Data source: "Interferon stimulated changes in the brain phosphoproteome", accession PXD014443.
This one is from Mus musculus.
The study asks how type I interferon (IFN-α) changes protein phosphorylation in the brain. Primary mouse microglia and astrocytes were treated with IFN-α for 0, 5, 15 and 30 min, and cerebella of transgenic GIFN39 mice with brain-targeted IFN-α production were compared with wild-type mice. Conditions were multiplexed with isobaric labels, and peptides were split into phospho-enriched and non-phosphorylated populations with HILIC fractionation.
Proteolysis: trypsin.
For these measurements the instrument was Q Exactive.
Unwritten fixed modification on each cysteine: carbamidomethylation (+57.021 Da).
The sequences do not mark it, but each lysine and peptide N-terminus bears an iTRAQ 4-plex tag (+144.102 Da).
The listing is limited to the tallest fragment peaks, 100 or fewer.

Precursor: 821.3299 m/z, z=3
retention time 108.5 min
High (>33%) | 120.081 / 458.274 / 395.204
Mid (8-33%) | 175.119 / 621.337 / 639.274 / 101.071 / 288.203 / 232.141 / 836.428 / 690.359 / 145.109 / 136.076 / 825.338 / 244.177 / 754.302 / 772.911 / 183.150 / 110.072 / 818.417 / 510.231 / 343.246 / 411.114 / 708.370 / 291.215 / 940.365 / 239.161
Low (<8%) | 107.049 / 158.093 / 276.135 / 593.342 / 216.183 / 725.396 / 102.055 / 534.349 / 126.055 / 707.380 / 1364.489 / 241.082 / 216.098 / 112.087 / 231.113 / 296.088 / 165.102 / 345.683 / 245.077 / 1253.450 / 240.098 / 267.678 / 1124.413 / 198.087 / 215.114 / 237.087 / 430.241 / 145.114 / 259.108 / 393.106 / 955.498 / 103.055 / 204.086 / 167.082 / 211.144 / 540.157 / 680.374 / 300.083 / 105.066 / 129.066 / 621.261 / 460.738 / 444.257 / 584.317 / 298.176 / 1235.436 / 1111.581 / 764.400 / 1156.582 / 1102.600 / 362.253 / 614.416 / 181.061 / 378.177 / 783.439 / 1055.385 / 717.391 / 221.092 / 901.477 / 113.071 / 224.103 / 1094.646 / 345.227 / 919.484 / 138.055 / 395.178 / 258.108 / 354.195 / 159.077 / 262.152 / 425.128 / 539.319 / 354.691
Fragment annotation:
  101.071 imm Q
  102.055 imm E
  112.087 imm R-17
  120.081 imm F
  136.076 imm Y
  145.109 cleaved tag
  158.093 y1-17
  175.119 y1
  198.087 int(SQ-18)
  215.114 y2-17
  216.098 int(SQ)
  216.183 a1
  221.092 int(YG)
  232.141 y2
  240.098 int(QE-18)
  244.177 b1
  245.077 int(DE)
  258.108 int(QE)
  276.135 int(QF)
  343.246 b2
  378.177 y3-17
  395.204 y3
  458.274 b3
  510.231 y4
  593.342 a4
  621.261 y5-18
  621.337 b4
  639.274 y5
  680.374 a5
  690.359 b5-18
  708.370 b5
  754.302 y6
  818.417 b6-18
  825.338 y7
  836.428 b6
  940.365 y8
  1055.385 y9
  1124.413 y10-98
  1253.450 y11-98
Likeliest peptide: VVDYSQFQES[Phospho]DDADEDYGR
Confidence in the match: 99%
Precursor error: -1.5 ppm
Share of listed intensity explained: 71%
Bonds covered: 15 of 18
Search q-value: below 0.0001
Precursor neutral mass: 2460.968 Da